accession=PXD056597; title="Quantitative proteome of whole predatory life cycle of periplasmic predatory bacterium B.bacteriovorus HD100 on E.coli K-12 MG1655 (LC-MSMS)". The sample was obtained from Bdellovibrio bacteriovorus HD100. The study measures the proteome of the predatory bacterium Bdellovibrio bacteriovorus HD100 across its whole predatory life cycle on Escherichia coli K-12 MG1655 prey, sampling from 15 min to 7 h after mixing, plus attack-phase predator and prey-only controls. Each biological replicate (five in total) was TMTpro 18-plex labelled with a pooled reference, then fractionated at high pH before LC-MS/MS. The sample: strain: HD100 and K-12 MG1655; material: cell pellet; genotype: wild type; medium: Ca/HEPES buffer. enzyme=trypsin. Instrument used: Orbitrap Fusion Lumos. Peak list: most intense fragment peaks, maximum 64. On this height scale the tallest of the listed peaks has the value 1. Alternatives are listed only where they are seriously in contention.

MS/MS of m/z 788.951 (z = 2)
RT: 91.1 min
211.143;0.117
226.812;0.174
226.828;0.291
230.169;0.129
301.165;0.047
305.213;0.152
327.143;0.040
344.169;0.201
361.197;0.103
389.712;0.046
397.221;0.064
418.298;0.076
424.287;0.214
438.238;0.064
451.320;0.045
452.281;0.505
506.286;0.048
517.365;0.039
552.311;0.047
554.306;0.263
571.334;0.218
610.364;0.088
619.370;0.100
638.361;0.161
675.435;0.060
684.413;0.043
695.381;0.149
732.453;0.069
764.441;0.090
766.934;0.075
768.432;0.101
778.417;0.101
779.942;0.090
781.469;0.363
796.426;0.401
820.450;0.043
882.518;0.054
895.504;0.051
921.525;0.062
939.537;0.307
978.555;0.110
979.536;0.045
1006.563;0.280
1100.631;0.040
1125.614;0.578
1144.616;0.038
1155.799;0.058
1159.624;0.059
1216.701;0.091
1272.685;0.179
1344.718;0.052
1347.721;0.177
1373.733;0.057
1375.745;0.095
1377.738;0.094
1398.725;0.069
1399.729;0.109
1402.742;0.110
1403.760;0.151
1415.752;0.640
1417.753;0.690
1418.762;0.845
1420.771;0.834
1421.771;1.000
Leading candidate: (+304.21)-FWGTPLPIWR (confidence 60%) or (+304.21)-FWGTPLPLWR (confidence 35%)
Peak identities for the first candidate:
211.143;0.117 <?>
226.812;0.174 <?>
226.828;0.291 <?>
230.169;0.129 <?>
301.165;0.047 <?>
305.213;0.152 <cleaved tag>
327.143;0.040 <?>
344.169;0.201 <y2-NH3+>
361.197;0.103 <y2+>
389.712;0.046 <?>
397.221;0.064 <int. PIW>
418.298;0.076 <?>
424.287;0.214 <a1+>
438.238;0.064 <?>
451.320;0.045 <?>
452.281;0.505 <b1+>
506.286;0.048 <?>
517.365;0.039 <?>
552.311;0.047 <?>
554.306;0.263 <y4-NH3+>
571.334;0.218 <y4+>
610.364;0.088 <a2+>
619.370;0.100 <?>
638.361;0.161 <b2+>
675.435;0.060 <?>
684.413;0.043 <y5+>
695.381;0.149 <b3+>
732.453;0.069 <?>
764.441;0.090 <y6-NH3+>
766.934;0.075 <?>
768.432;0.101 <a4+>
778.417;0.101 <b4-H2O+>
779.942;0.090 <prec-H2O++>
781.469;0.363 <y6+>
796.426;0.401 <b4+>
820.450;0.043 <?>
882.518;0.054 <y7+>
895.504;0.051 <?>
921.525;0.062 <y8-H2O+>
939.537;0.307 <y8+>
978.555;0.110 <?>
979.536;0.045 <?>
1006.563;0.280 <b6+>
1100.631;0.040 <?>
1125.614;0.578 <y9+>
1144.616;0.038 <?>
1155.799;0.058 <?>
1159.624;0.059 <?>
1216.701;0.091 <b8+>
1272.685;0.179 <?>
1344.718;0.052 <?>
1347.721;0.177 <?>
1373.733;0.057 <?>
1375.745;0.095 <?>
1377.738;0.094 <?>
1398.725;0.069 <?>
1399.729;0.109 <?>
1402.742;0.110 <?>
1403.760;0.151 <?>
1415.752;0.640 <?>
1417.753;0.690 <?>
1418.762;0.845 <?>
1420.771;0.834 <?>
1421.771;1.000 <?>